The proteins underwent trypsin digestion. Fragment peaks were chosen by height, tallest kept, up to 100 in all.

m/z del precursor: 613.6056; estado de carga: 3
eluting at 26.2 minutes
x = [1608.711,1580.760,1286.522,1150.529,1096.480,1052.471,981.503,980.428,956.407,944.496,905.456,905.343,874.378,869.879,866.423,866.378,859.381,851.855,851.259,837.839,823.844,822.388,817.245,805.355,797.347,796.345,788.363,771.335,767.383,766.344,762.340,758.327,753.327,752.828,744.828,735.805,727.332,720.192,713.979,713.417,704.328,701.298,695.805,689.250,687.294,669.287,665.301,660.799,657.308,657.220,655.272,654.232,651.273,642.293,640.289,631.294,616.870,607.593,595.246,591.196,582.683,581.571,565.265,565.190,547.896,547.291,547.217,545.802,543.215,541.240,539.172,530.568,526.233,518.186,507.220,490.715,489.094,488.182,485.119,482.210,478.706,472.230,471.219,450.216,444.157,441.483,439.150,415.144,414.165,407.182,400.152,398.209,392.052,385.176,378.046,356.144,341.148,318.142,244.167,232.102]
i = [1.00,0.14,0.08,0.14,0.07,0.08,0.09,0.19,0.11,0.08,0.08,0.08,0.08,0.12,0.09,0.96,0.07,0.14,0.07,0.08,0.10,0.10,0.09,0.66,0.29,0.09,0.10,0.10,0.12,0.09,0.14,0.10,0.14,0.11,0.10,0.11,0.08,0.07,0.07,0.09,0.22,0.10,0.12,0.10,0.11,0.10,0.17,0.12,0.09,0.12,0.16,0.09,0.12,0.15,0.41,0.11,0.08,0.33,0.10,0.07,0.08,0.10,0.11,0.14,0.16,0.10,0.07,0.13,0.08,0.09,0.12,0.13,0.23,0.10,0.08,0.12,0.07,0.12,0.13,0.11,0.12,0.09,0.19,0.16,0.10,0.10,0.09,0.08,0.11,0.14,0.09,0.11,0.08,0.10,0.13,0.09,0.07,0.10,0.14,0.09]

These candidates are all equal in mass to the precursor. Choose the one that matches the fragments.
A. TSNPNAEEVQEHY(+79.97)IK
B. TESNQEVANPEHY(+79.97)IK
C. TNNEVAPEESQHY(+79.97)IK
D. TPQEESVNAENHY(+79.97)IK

Answer: B

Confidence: 0.99
Fragment assignments: [(341.148, "internal NPE"), (414.165, "b4-H2O"), (415.144, "b4-NH3"), (471.219, "internal NQEV"), (482.210, "y7-NH3++"), (490.715, "y7++"), (526.233, "y8++"), (543.215, "b5-NH3"), (607.593, "prec-H2O+++"), (631.294, "y10-H2O++"), (640.289, "y4"), (695.805, "y11-NH3++"), (704.328, "y11++"), (752.828, "y12-NH3++"), (753.327, "y12-NH3++ isotope"), (796.345, "y13-NH3++"), (837.839, "b14-H2O++"), (859.381, "b8"), (866.378, "y6"), (956.407, "b9-NH3"), (980.428, "y7"), (1052.471, "b10-H2O"), (1150.529, "y9"), (1608.711, "y13")]